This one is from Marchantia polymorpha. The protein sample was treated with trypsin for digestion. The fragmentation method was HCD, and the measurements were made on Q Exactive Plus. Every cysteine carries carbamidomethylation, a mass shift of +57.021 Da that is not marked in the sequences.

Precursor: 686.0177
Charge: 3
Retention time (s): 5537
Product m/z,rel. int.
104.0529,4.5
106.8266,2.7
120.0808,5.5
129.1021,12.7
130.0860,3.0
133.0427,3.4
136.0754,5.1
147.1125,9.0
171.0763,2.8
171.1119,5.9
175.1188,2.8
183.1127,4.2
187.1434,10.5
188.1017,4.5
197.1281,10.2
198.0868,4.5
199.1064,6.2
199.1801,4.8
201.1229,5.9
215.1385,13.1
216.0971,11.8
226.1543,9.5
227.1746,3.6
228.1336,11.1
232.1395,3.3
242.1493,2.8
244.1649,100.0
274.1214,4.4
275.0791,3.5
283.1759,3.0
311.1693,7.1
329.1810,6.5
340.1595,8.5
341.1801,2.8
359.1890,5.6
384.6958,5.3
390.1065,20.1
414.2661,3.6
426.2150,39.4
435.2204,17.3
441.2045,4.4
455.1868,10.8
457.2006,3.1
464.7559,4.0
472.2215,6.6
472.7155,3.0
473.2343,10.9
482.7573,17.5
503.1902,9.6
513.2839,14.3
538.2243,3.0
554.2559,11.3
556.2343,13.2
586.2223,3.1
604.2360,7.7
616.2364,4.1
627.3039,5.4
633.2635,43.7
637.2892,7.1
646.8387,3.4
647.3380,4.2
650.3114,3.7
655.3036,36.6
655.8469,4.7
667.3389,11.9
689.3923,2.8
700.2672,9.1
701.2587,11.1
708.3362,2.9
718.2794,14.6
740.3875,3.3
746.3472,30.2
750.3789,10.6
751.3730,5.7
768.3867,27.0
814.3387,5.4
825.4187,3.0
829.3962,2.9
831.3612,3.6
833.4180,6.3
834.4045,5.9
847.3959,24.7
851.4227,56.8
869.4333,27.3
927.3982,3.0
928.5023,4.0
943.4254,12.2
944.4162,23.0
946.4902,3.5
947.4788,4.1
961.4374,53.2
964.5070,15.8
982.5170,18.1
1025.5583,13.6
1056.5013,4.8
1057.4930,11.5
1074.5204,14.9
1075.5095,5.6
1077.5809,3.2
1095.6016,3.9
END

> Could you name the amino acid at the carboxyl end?
Residue: lysine (K).

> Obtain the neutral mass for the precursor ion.
Take the m/z, subtract 1.00728, multiply what remains by 3, and you get 2055.031 Da.

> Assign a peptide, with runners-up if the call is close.
TPNQDVITLLNTLCNDPK [confident]

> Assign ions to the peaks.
{"y2": 244.1649, "b8-H2O": 851.4227, "y8": 961.4374, "y5": 633.2635, "b6": 655.3036, "y6": 746.3472, "b8": 869.4333, "b7": 768.3867, "y7": 847.3959, "y8-NH3": 944.4162, "internal CND": 390.1065, "b9": 982.5170, "b9-H2O": 964.5070, "y9": 1074.5204, "b5": 556.2343, "internal IT": 215.1385, "y1-H2O": 129.1021, "y8-H2O": 943.4254, "internal PNQDVI": 667.3389, "internal NT": 216.0971, "y9-NH3": 1057.4930, "internal PNQDV": 554.2559, "internal LN": 228.1336, "y4": 473.2343, "internal PNQD": 455.1868, "b7-H2O": 750.3789, "internal IT-CO": 187.1434, "internal IT-H2O": 197.1281, "internal LCND": 503.1902, "y2-H2O": 226.1543, "y1": 147.1125, "internal PNQ": 340.1595, "b6-H2O": 637.2892, "internal LNT-H2O": 311.1693, "y8-H2O++": 472.2215, "internal LNT": 329.1810, "b2": 199.1064, "a2": 171.1119, "y3": 359.1890, "a6": 627.3039, "y9-H2O": 1056.5013, "internal LL-CO": 199.1801, "internal NT-H2O": 198.0868, "internal NT-CO": 188.1017, "internal LC": 274.1214, "b4": 441.2045, "y5-NH3": 616.2364, "b10": 1095.6016, "internal LL": 227.1746, "internal CN": 275.0791, "imm C(cam)": 133.0427, "a7": 740.3875, "b10-H2O": 1077.5809, "internal NQDV": 457.2006, "y1-NH3": 130.0860, "b5-H2O": 538.2243, "y3-H2O": 341.1801}

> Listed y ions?
y1, y2, y3, y4, y5, y6, y7, y8 and y9.

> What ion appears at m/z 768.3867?
Ion b7 is the peak at m/z 768.3867: the first 7 residues (TPNQDVI), charge 1+.

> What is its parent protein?
Uncharacterized protein (AXG93_2145s1830, A0A176VZR0), residues 330 to 347.